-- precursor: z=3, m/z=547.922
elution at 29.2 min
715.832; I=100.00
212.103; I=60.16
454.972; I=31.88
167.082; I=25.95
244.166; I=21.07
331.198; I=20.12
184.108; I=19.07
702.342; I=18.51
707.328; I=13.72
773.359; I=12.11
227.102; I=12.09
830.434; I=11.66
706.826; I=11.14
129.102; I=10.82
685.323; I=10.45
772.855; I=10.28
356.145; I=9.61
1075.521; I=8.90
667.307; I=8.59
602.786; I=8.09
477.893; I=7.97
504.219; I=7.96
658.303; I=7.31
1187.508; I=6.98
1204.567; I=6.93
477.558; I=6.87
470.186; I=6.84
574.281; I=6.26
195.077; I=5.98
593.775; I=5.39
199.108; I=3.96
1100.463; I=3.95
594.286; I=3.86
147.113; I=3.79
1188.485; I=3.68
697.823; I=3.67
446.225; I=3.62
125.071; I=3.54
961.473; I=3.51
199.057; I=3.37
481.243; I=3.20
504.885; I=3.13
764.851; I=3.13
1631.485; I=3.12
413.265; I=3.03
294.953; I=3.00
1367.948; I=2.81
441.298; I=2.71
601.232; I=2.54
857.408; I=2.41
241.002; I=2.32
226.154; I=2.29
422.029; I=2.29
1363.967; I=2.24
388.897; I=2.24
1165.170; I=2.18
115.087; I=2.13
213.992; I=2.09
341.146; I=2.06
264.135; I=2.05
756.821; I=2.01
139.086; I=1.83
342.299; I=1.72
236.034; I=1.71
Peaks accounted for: 147.113 is y1; 244.166 is y2; 331.198 is y3; 446.225 is y4; 574.281 is y5; 702.342 is y6; 830.434 is y7; 961.473 is y8; 481.243 is y8^2+; 1075.521 is y9; 1204.567 is y10; 602.786 is y10^2+; 667.307 is y11^2+; 715.832 is y12^2+; 477.558 is y12^3+; 772.855 is y13^2+; 212.103 is b2; 129.102 is y1-H2O; 226.154 is y2-H2O; 593.775 is y10-H2O^2+; 658.303 is y11-H2O^2+; 706.826 is y12-H2O^2+; 195.077 is b2-NH3; 184.108 is a2; 199.108 is PE-CO internal; 227.102 is PE internal; 341.146 is NPE internal; 356.145 is PEE internal; 470.186 is NPEE internal; 601.232 is PEENM internal; 477.893 is y12^3+ M+1; 707.328 is y12-H2O^2+ M+1; 773.359 is y13^2+ M+1
Top hit: PNPEENMKQQDSPK
P(correct): 99%
Matched intensity: 74%; Species: Homo sapiens; Measured neutral mass: 1640.744 Da

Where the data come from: Source organism: Homo sapiens. The method of fragmentation was HCD.